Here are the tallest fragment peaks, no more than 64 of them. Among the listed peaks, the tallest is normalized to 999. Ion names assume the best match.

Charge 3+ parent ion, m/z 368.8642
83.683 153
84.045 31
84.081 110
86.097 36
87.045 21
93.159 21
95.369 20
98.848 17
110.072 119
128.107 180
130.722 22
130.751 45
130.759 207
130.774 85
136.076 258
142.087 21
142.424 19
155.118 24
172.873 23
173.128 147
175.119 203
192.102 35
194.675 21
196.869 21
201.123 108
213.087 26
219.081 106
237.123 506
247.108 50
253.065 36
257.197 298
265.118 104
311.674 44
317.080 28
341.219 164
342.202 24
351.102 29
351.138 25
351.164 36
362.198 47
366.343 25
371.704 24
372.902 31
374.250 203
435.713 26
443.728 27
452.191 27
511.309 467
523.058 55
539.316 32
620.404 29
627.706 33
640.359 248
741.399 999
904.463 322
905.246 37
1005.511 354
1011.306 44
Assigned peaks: {"175.12": "y1", "374.25": "y3", "511.31": "y4", "640.36": "y5", "741.40": "y6", "904.46": "y7", "1005.51": "y8", "201.12": "b2", "311.67": "y5-H2O++", "362.20": "y6-H2O++", "443.73": "y7-H2O++", "173.13": "a2", "237.12": "internal TY-CO", "247.11": "internal TY-H2O", "265.12": "internal TY", "84.05": "imm E-H2O", "84.08": "imm K-NH3", "110.07": "imm H", "136.08": "imm Y"}
Peptide candidates:
#1 VTYTEHAKR - 99%
Mods: none | Elemental formula: C48H77N15O15 | Calculated monoisotopic mass: 1103.5724 Da | Mass error: -1.4 ppm | Share of listed intensity explained: 67% | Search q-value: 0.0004 | Organism: Homo sapiens | Precursor neutral mass: 1103.571 Da

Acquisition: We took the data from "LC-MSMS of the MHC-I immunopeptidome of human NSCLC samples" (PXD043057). The specimen is from Homo sapiens. The sample: material: lung tumor tissue; clinical group: non-small cell lung carcinoma; extract: MHC class I immunoprecipitation (W6/32), eluted peptides. Protease digestion: not performed. Spectra were acquired on orbitrap.